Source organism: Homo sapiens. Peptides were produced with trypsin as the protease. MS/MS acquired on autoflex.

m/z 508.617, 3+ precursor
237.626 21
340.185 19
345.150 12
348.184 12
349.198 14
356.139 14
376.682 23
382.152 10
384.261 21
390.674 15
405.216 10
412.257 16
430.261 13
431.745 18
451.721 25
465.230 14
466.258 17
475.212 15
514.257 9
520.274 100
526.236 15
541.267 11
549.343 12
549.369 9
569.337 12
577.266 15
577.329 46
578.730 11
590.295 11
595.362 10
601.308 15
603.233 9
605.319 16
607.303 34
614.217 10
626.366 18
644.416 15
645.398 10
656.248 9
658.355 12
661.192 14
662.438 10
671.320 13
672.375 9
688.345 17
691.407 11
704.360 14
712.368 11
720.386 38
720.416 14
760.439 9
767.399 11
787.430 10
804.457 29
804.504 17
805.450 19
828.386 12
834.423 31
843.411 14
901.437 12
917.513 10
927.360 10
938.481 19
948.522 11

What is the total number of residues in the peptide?
13 residues.

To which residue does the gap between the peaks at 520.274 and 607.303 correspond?
The step is 87.029; serine (S) has residue mass 87.032 and matches it.

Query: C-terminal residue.
Lysine, symbol K.

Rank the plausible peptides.
KTSIFINLSPEFK
Match confidence: 0.99

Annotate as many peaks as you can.
mz,ion
405.22,y3-H2O+
412.26,b4-H2O+
430.26,b4+
520.27,y4+
577.33,b5+
607.30,y5+
720.39,y6+
787.43,b7-NH3+
804.46,b7+
834.42,y7+